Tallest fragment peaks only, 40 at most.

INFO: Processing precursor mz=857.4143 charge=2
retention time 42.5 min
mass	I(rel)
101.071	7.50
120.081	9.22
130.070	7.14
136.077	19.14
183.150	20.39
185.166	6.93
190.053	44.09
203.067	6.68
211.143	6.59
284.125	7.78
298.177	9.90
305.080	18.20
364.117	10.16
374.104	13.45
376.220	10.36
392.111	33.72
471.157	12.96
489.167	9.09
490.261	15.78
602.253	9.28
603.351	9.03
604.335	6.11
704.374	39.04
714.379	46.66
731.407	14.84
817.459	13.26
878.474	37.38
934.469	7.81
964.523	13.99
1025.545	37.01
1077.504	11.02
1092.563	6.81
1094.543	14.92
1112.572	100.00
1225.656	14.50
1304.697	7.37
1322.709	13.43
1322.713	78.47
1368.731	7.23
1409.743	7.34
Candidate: (ac)-M(ox)DSPISFFQLNTGAK 99%
Mods: acetylation on the N-terminus and oxidation on M1; Precursor mass error: +3.5 ppm; Backbone bonds with an ion: 11 of 14; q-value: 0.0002; Measured neutral mass: 1712.814 Da
Assigned peaks:
| m/z | ion |
|---|---|
| 101.071 | imm. Q |
| 120.081 | imm. F |
| 183.150 | PI-CO internal |
| 190.053 | b(1) |
| 203.067 | DS internal |
| 211.143 | PI internal |
| 298.177 | SPI internal |
| 305.080 | b(2) |
| 364.117 | a(3) |
| 374.104 | b(3)-H2O |
| 376.220 | y(4) |
| 392.111 | b(3) |
| 471.157 | b(4)-H2O |
| 489.167 | b(4) |
| 490.261 | y(5) |
| 602.253 | b(5) |
| 603.351 | y(6) |
| 604.335 | y(11)-H2O++ |
| 714.379 | y(7)-NH3 |
| 731.407 | y(7) |
| 878.474 | y(8) |
| 1025.545 | y(9) |
| 1112.572 | y(10) |
| 1225.656 | y(11) |
| 1304.697 | y(12)-H2O |
| 1322.709 | y(12) |
| 1409.743 | y(13) |

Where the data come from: The biological material was derived from Cucumis melo var. momordica. Phloem sap EVs purified, processed by automated SP3 on carboxylate magnetic beads, trypsin digested; nanoLC C18 60 min gradient on TripleTOF 6600plus, data-dependent acquisition. The sample: material: phloem sap extracellular vesicles. Proteins were digested with trypsin. Note that the instrument was TripleTOF 5600.